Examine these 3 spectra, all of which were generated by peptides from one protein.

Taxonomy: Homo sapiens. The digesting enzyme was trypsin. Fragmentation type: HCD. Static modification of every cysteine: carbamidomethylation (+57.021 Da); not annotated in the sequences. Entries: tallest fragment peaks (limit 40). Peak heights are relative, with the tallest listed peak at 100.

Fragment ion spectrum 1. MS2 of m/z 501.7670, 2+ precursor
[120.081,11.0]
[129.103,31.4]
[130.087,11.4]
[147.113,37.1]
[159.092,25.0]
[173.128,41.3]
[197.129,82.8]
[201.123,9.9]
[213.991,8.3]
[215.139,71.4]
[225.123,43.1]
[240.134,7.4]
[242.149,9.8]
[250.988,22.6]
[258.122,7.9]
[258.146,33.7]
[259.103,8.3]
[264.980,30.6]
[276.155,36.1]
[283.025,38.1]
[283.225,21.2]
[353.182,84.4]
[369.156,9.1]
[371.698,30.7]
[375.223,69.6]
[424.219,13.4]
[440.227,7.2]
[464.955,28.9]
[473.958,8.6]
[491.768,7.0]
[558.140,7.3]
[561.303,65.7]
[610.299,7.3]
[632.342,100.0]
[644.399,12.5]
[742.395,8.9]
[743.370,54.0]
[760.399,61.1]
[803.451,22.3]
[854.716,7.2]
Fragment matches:
| m/z | ion |
|---|---|
| 632.342 | y5 |
| 353.182 | b3-H2O |
| 215.139 | a2 |
| 375.223 | y3 |
| 561.303 | y4 |
| 760.399 | y6 |
| 743.370 | y6-NH3 |
| 225.123 | b2-H2O |
| 147.113 | y1 |
| 276.155 | y2 |
| 258.146 | y2-H2O |
| 129.103 | y1-H2O |
| 159.092 | Imm-W |
| 424.219 | b4-H2O |
| 130.087 | y1-NH3 |
| 242.149 | int LQ |
| 258.122 | int AW |
| 610.299 | b5-H2O |
Putative IDs:
1) ELQAWVQ[+0.9840]K (0.99)

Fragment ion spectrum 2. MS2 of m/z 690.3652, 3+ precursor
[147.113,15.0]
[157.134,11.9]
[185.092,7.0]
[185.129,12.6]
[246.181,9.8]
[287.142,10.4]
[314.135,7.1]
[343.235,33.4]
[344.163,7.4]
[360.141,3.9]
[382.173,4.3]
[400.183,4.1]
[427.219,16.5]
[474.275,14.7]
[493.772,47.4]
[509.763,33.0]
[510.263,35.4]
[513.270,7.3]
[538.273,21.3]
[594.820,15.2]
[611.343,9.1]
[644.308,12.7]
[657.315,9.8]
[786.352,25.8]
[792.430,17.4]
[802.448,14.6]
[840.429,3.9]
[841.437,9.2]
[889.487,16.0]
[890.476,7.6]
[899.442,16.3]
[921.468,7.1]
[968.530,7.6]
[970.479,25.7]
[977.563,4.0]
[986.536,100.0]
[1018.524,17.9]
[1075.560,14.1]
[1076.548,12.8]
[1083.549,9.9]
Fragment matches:
| m/z | ion |
|---|---|
| 986.536 | y9 |
| 493.772 | y9++ |
| 343.235 | y3 |
| 970.479 | b9 |
| 427.219 | int PSEI |
| 889.487 | y8 |
| 147.113 | y1 |
| 474.275 | y4 |
| 802.448 | y7 |
| 644.308 | int PSSQLM |
| 185.129 | b2 |
| 157.134 | a2 |
| 1083.549 | b10 |
| 657.315 | int PSEITE |
| 246.181 | y2 |
| 841.437 | b8 |
| 611.343 | b6 |
| 968.530 | y9-H2O |
| 513.270 | int PSSQL |
| 314.135 | int PSE |
| 185.092 | int PS |
| 400.183 | int PSSQ |
| 360.141 | int TEE |
Putative IDs:
1) LAPSEITEELPSSQLMPVK (0.99)

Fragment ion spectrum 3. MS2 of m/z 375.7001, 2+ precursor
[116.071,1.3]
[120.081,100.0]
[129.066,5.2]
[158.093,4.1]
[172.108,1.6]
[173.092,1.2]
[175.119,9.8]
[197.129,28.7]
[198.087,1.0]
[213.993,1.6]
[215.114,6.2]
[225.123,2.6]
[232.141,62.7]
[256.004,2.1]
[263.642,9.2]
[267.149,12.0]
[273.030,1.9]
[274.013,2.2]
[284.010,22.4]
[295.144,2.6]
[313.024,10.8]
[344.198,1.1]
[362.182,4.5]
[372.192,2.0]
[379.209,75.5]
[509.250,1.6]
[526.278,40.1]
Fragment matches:
| m/z | ion |
|---|---|
| 120.081 | Imm-F |
| 379.209 | y3 |
| 232.141 | y2 |
| 526.278 | y4 |
| 197.129 | a2 |
| 267.149 | int FF-CO |
| 175.119 | y1 |
| 263.642 | y4++ |
| 215.114 | y2-NH3 |
| 362.182 | y3-NH3 |
| 158.093 | y1-NH3 |
| 295.144 | int FF |
| 225.123 | b2 |
| 372.192 | b3 |
| 509.250 | y4-NH3 |
| 344.198 | a3 |
Putative IDs:
1) [-17.0265]-QIFFGR (0.95)

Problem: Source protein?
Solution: Zinc finger protein 396 (ZNF396, Q96N95).

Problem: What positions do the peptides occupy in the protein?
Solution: ELQAWVQK (107-114), QIFFGR (139-144), LAPSEITEELPSSQLMPVK (153-171).

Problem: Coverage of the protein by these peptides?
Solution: That is 33 of 335 residues, so 10%.